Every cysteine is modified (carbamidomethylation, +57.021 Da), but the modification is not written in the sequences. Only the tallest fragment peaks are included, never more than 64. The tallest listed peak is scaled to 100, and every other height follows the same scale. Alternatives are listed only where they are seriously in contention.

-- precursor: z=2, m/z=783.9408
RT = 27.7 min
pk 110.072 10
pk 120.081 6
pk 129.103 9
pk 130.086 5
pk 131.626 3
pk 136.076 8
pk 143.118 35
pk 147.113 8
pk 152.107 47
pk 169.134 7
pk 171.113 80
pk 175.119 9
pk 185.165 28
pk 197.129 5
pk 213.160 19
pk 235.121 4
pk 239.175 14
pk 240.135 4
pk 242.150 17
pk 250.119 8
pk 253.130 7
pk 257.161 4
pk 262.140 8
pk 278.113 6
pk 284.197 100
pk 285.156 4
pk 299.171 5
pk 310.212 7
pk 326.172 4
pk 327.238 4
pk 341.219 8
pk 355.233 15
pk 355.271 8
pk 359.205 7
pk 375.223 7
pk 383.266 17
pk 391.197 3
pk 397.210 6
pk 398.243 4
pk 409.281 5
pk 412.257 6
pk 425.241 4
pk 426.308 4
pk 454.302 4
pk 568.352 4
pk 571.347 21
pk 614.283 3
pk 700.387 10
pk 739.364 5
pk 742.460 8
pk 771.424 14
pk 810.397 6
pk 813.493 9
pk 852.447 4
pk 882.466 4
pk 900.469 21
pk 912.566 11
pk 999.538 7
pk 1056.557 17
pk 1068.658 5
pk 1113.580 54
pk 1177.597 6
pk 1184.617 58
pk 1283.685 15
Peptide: AVLVAGGVEAEK(+68.03)LDK (99%)
Mods: crotonylation on K12
Explained intensity: 69%
Cleavages seen: 13 of 14
Observed mass: 1565.867 Da
Order taken from the database: A1-V2
Peak annotations: [(147.11, "y1"), (262.14, "y2"), (375.22, "y3"), (571.35, "y4"), (700.39, "y5"), (771.42, "y6"), (900.47, "y7"), (999.54, "y8"), (1056.56, "y9"), (1113.58, "y10"), (1184.62, "y11"), (1283.69, "y12"), (171.11, "b2"), (284.20, "b3"), (383.27, "b4"), (454.30, "b5"), (568.35, "b7"), (129.10, "y1-H2O"), (130.09, "y1-NH3"), (882.47, "y7-H2O"), (143.12, "a2"), (355.27, "a4"), (426.31, "a5"), (185.17, "int VL-CO"), (213.16, "int VL"), (285.16, "int VAGG"), (310.21, "int K(+68.03)L"), (326.17, "int EK(+68.03)"), (341.22, "int LVAG"), (397.21, "int AEK(+68.03)"), (425.24, "int K(+68.03)LD")]

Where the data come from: This one is from Escherichia coli. Experimental condition: material: whole-cell protein; genotype: wild type; extract: crotonyl-lysine peptide enrichment. enzyme=trypsin. How were the spectra acquired? On Q Exactive, using HCD.